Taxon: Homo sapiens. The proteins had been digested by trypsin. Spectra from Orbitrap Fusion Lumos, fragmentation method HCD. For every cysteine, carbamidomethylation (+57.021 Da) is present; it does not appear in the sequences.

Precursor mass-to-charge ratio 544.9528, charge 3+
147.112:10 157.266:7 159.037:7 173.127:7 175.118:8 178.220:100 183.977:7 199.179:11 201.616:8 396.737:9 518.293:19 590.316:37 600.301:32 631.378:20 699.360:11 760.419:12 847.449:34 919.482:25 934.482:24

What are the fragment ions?
147.112 is y1, 518.293 is y3, 631.378 is y4, 760.419 is y5, 847.449 is y6, 934.482 is y7, 600.301 is b5, 699.360 is b6

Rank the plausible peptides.
DKLDQVSSEIK[GG]EK
Posterior probability: 0.98

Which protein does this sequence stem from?
Very-long-chain 3-oxoacyl-CoA reductase (HSD17B12, Q53GQ0), residues 85 to 97.

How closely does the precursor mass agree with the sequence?
Computed m/z 544.9528, giving 0.0 ppm error.